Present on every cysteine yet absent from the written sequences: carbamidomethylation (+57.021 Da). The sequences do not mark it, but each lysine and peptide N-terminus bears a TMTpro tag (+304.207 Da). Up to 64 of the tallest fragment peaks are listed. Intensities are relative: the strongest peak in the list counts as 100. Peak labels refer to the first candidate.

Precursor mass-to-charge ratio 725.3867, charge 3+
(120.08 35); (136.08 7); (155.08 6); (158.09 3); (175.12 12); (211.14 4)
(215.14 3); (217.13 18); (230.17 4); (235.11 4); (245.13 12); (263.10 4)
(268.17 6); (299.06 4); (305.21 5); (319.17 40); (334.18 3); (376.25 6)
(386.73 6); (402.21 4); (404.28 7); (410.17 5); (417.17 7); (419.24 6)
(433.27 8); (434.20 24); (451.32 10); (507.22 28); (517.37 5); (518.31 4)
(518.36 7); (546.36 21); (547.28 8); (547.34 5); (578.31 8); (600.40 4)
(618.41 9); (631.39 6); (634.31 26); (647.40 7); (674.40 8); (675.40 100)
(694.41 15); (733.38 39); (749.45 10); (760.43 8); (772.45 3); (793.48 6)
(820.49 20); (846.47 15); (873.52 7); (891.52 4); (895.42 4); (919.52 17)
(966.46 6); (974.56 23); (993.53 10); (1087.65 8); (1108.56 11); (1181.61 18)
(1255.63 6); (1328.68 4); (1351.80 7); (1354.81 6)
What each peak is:
175.12,y1
319.17,y3
434.20,y4
547.28,y5
634.31,y6
733.38,y7
846.47,y8
993.53,y9
1108.56,y10
1255.63,y11
376.25,b1
433.27,b2
546.36,b3
675.40,b4
772.45,b5
919.52,b6
1181.61,b8
1328.68,b9
158.09,y1-NH3
417.17,y4-NH3
518.36,a3
647.40,a4
891.52,a6
217.13,PF-CO internal
235.11,FD-CO internal
245.13,PF internal
263.10,FD internal
410.17,FFD internal
507.22,PFFD internal
120.08,imm. F
305.21,whole tag
Best candidate: AGLEPFFDFIVSIN[+0.9840]GSR (confidence 99%)
Mods: deamidation on N14 | Elemental formula: C95[13C]7H153N21[15N]2O29 | Calculated mass: 2173.1380 Da | Error: +0.1 ppm | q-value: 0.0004 | Protein: Golgi reassembly-stacking protein 2 (Gorasp2, Q99JX3) | Location: 31-47 | Protein's organism: Mus musculus | Residues the ladder does not order: G15-S16

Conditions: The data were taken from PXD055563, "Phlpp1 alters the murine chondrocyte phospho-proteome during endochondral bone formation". Sample source (organism): Mus musculus. Protease for the digest: trypsin. Instrument of acquisition: Orbitrap Fusion Lumos.